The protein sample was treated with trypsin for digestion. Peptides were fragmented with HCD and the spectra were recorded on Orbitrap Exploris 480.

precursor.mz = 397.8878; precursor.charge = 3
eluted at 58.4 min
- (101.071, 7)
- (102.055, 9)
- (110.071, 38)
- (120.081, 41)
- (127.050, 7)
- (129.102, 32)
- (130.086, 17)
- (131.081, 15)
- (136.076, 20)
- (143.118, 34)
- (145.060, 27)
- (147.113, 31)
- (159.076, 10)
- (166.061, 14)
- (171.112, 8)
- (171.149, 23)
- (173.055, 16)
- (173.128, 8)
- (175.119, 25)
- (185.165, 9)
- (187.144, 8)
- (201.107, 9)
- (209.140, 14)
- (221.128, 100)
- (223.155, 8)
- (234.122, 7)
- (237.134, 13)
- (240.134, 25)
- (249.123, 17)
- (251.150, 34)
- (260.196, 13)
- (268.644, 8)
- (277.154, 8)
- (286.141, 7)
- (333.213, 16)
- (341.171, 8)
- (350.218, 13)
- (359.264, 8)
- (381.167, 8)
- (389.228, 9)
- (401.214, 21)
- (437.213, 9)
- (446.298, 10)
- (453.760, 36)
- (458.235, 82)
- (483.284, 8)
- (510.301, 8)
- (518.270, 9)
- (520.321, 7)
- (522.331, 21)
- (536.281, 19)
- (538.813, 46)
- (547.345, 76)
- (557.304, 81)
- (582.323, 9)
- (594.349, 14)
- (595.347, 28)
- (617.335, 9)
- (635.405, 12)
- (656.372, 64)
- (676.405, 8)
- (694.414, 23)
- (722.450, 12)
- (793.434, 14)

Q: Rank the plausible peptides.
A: N[Deamidated]GIIHVVGPER
Match confidence: almost certain
Alternatives: none

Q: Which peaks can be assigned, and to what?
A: 102.055: Imm-E, 110.071: Imm-H, 145.060: a2, 173.055: b2, 175.119: y1, 268.644: b5^2, 286.141: b3, 350.218: int(IHV), 401.214: y3, 453.760: y8^2, 458.235: y4, 510.301: y9^2, 518.270: b5-H2O, 536.281: b5, 538.813: y10^2, 557.304: y5, 617.335: b6-H2O, 656.372: y6, 793.434: y7

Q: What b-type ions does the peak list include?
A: b2, b3 and b5.

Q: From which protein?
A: 3-isopropylmalate dehydratase large subunit (leuC, Q8A6L7, Bacteroides thetaiotaomicron), residues 104 to 114; number of other genes with the same peptide: 2.

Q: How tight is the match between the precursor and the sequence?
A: Theory gives m/z 397.8875; the error is then +0.7 ppm.

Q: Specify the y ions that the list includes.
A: y1, y3, y4, y5, y6, y7, y8, y9 and y10.